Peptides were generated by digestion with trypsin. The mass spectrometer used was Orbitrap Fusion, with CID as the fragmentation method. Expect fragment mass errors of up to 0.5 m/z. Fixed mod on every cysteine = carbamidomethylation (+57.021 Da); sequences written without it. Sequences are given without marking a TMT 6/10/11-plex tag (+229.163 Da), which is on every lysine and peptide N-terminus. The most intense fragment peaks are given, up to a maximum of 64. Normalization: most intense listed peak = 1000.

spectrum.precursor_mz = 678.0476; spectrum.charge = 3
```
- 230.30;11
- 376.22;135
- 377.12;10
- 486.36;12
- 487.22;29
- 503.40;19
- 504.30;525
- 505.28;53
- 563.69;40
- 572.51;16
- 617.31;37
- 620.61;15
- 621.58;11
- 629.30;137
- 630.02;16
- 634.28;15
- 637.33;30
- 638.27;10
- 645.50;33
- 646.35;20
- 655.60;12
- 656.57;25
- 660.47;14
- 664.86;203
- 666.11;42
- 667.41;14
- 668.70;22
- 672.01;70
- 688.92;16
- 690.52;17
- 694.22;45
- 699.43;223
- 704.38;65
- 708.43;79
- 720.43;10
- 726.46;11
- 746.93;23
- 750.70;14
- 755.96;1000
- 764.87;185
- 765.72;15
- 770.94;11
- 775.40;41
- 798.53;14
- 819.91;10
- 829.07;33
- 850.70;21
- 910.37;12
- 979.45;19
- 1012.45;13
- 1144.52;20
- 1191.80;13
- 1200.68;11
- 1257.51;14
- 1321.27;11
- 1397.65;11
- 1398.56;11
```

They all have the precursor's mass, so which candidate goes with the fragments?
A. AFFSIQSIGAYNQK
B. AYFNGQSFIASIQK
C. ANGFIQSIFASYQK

Selected: B, AYFNGQSFIASIQK. Matched fragment ions of the b and y series: 2 for A, 8 for B and 4 for C.

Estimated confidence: 0.99
Assignments:
376.22: y1
504.30: y2
617.31: y3
704.38: y4
775.40: y5
1144.52: b8
629.30: b9++
664.86: b10++
764.87: b12++
829.07: b13++
487.22: y2-NH3
645.50: y10-H2O++
563.69: b8-H2O++
699.43: b11-H2O++
755.96: b12-H2O++
672.01: p-H2O+++
377.12: y1 isotope
505.28: y2 isotope